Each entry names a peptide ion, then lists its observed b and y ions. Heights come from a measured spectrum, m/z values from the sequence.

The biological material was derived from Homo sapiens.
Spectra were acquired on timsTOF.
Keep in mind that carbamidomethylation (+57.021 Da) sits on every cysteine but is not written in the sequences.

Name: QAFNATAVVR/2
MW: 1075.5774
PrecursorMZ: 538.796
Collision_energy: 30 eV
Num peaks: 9
274.187 51 y2
347.171 12 b3
373.256 30 y3
444.293 75 y4
545.341 33 y5
616.378 100 y6
730.421 69 y7
877.489 57 y8
948.526 31 y9

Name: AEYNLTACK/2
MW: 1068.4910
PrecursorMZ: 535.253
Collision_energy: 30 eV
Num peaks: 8
201.087 97 b2
307.143 40 y2
378.181 66 y3
479.228 29 y4
592.312 67 y5
692.325 55 b6
706.355 79 y6
869.419 100 y7

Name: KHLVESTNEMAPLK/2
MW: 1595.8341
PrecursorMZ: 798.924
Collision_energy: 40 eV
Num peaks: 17
266.161 48 b2
357.250 58 y3
379.245 100 b3
428.287 62 y4
478.314 44 b4
559.327 27 y5
607.356 61 b5
688.370 83 y6
694.388 66 b6
802.413 38 y7
903.460 31 y8
909.479 92 b8
990.492 70 y9
1119.535 55 y10
1218.604 9 y11
1240.599 70 b11
1331.688 34 y12

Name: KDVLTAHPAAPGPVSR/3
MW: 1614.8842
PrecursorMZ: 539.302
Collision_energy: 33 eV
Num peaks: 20
306.677 38 y6^2
343.198 23 b3
361.219 22 y3
426.240 11 y9^2
456.282 13 b4
458.272 58 y4
467.261 31 b9^2
515.294 47 y5
557.329 16 b5
612.346 67 y6
628.366 27 b6
683.383 72 y7
686.888 35 y14^2
721.394 16 b15^2
744.402 51 y15^2
754.421 40 y8
765.425 22 b7
851.473 100 y9
1004.552 14 b10
1160.617 7 y12

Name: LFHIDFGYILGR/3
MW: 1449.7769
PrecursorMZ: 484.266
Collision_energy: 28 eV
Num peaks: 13
345.224 80 y3
398.219 73 b3
458.309 100 y4
511.303 43 b4
610.329 62 b10^2
621.372 82 y5
626.330 89 b5
669.354 80 y11^2
678.393 81 y6
830.420 91 b7
993.483 30 b8
1053.573 9 y9
1106.567 26 b9

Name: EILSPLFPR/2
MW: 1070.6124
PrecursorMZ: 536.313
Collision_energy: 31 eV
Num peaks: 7
175.119 36 y1
419.240 46 y3
532.324 19 y4
540.303 38 b5
629.377 100 y5
716.409 35 y6
829.493 29 y7

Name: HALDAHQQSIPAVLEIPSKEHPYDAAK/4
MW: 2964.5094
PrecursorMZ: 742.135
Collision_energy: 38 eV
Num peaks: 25
289.187 57 y3
387.188 51 b7^2
404.214 48 y4
437.214 42 b4
451.217 67 b8^2
494.733 95 b9^2
508.251 46 b5
551.275 88 b10^2
573.283 52 y10^2
635.320 85 b12^2
645.310 27 b6
664.330 100 y6
678.351 56 y12^2
684.855 12 b13^2
741.397 67 b14^2
742.873 70 y13^2
773.369 36 b7
801.389 12 y7
848.949 37 y15^2
932.994 54 y17^2
988.460 38 b9
1101.544 36 b10
1145.559 7 y10
1242.611 25 y11
1355.695 39 y12

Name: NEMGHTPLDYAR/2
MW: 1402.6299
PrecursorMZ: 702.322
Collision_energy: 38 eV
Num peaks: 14
244.093 21 b2
246.156 40 y2
375.133 19 b3
409.219 18 y3
432.155 19 b4
524.246 26 y4
569.214 21 b5
637.330 14 y5
670.261 21 b6
734.383 100 y6
835.431 59 y7
972.490 8 y8
1029.511 26 y9
1160.552 13 y10

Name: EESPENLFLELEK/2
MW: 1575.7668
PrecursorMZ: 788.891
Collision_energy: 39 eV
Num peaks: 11
259.092 100 b2
276.155 49 y2
346.124 66 b3
389.239 82 y3
518.282 25 y4
631.366 87 y5
778.435 46 y6
891.519 25 y7
1005.562 49 y8
1231.657 61 y10
1318.689 46 y11

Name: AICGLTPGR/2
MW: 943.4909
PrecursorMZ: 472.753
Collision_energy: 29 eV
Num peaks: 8
329.193 100 y3
345.159 37 b3
402.181 95 b4
430.241 46 y4
515.265 59 b5
543.325 52 y5
600.346 65 y6
760.377 80 y7